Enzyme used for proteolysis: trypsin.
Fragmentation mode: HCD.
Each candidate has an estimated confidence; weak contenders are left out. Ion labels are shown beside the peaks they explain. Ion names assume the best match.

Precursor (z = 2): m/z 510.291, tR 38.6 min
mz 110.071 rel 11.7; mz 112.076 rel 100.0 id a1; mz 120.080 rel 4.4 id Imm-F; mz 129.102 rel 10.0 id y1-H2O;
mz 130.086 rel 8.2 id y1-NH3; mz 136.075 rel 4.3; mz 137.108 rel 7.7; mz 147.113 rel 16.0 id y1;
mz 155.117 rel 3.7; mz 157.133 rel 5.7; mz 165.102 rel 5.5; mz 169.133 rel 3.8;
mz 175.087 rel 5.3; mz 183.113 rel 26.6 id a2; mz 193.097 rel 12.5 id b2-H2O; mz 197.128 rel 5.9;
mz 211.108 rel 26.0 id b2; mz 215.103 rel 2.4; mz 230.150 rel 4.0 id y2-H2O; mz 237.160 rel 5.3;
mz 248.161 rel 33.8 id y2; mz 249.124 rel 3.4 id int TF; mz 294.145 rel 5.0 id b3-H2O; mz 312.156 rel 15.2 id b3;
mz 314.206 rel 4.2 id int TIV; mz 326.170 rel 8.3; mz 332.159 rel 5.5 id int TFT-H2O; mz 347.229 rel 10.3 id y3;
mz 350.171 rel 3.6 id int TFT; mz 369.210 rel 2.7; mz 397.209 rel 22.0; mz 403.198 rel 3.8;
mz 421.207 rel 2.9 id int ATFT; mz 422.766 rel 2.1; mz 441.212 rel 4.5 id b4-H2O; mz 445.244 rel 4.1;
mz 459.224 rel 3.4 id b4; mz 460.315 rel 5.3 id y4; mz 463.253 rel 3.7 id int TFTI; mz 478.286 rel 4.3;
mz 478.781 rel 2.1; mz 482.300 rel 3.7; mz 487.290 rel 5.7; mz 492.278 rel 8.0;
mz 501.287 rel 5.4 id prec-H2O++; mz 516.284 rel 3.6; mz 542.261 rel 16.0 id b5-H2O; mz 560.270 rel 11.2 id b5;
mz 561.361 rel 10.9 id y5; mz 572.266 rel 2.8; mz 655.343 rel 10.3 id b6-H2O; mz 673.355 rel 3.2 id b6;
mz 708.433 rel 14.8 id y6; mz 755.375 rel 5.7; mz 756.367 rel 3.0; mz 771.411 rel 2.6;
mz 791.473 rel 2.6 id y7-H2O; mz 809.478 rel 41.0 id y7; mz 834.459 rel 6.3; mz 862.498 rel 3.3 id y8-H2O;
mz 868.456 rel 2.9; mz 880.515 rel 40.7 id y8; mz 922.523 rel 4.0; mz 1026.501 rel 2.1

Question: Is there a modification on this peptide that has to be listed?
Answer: Yes. Reportable: acetylation on the N-terminus.

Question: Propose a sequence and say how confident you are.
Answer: [Acetyl]-PATFTIVTK - very high, 99%

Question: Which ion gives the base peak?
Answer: That's a1 at m/z 112.076, in other words the first residue (P), charge 1+, minus CO.

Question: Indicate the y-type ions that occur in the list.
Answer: y1, y2, y3, y4, y5, y6, y7 and y8.

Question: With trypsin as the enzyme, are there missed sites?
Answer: Count: 0.

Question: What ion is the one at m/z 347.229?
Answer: m/z 347.229 corresponds to y3, i.e. the last 3 residues (VTK), charge 1+.